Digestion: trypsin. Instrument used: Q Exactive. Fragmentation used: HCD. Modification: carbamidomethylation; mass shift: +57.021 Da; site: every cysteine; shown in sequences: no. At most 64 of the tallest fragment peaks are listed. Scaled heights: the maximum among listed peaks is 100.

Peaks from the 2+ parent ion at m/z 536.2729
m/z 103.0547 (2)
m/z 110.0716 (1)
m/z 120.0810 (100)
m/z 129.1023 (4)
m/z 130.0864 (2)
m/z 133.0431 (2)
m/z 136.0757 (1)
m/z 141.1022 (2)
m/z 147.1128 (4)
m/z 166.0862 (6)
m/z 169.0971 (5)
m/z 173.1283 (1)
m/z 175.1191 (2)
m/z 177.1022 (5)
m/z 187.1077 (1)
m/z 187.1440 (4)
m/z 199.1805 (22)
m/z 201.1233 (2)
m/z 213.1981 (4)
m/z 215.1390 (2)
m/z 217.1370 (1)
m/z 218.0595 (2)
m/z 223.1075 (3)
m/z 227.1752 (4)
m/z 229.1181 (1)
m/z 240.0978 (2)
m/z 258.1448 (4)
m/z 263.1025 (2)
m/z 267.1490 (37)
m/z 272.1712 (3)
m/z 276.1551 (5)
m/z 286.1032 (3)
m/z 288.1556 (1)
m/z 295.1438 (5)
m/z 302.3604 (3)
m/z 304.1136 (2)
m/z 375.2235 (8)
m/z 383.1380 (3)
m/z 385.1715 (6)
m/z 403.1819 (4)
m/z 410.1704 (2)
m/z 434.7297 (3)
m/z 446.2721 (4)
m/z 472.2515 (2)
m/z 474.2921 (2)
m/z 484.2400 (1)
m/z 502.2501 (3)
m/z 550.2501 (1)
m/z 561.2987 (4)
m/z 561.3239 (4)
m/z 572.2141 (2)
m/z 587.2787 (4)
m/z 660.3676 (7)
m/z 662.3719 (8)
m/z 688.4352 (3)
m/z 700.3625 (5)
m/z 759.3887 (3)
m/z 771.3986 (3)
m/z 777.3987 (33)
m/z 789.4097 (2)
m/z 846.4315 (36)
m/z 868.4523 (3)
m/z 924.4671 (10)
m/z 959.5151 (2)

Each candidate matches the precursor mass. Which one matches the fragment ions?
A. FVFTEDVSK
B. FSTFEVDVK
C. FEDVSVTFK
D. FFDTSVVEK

Candidate D.

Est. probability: 0.99
Ion assignments: imm F at 120.0810, a2 at 267.1490, y7 at 777.3987, y8 at 924.4671, y6 at 662.3719, y3 at 375.2235, y2 at 276.1551, int(SV-H2O) at 169.0971, b2 at 295.1438, int(DTSV) at 403.1819, y1 at 147.1128, y1-H2O at 129.1023, y5 at 561.3239, y2-H2O at 258.1448, int(DTS-H2O) at 286.1032, y7-H2O at 759.3887, int(VE-CO) at 201.1233, y4 at 474.2921, b3 at 410.1704, y1-NH3 at 130.0864, int(DTS) at 304.1136, int(FD) at 263.1025, int(VE) at 229.1181, int(SV) at 187.1077, int(TSV) at 288.1556